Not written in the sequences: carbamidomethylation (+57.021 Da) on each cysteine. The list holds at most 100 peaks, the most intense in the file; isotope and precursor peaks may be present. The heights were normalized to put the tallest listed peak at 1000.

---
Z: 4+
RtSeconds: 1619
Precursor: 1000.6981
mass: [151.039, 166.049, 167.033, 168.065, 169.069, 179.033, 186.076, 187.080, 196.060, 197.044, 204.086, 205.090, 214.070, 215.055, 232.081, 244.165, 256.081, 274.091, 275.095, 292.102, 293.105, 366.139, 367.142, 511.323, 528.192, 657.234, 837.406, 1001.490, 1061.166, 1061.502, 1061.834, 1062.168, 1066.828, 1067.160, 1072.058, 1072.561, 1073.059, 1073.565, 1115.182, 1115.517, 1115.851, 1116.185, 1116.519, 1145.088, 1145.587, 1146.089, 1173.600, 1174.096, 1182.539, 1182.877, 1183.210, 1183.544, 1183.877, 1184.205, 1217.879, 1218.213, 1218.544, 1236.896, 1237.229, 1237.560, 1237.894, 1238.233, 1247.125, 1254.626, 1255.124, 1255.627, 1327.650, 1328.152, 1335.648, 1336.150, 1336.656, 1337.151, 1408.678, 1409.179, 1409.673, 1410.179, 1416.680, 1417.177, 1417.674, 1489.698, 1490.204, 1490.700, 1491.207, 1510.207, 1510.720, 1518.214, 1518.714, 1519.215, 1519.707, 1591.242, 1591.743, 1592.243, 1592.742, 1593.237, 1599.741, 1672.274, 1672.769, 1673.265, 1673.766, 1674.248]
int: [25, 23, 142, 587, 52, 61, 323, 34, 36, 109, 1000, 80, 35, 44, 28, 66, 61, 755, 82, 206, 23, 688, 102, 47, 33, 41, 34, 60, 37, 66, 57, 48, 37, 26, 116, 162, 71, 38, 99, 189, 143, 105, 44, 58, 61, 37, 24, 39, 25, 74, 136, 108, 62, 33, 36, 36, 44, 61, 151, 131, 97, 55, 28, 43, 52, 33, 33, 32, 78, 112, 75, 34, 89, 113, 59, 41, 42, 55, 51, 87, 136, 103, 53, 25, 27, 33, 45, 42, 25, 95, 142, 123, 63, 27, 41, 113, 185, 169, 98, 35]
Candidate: LHINHNN(HexNAc5Hex5NeuAc1)LTESVGPLPK (confidence 90%)
Chemical formula: C164H267N31O83
Error: +0.2 ppm
Cleavages seen: 2 of 16
Measured neutral mass: 3998.763 Da
Explained peaks: {"168.07": "HexNAc-2H2O", "169.07": "HexNAc-2H2O M+1", "186.08": "HexNAc-H2O", "187.08": "HexNAc-H2O M+1", "204.09": "HexNAc", "205.09": "HexNAc M+1", "244.17": "y2", "274.09": "NeuAc-H2O", "275.10": "NeuAc-H2O M+1", "292.10": "NeuAc", "293.11": "NeuAc M+1", "366.14": "HexHexNAc", "367.14": "HexHexNAc M+1", "511.32": "y5", "528.19": "Hex2HexNAc", "657.23": "HexHexNAcNeuAc", "1145.09": "Y2^2", "1145.59": "Y2^2 M+1", "1146.09": "Y2^2 M+2"}

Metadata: The digestion used trypsin. Fragmentation = HCD.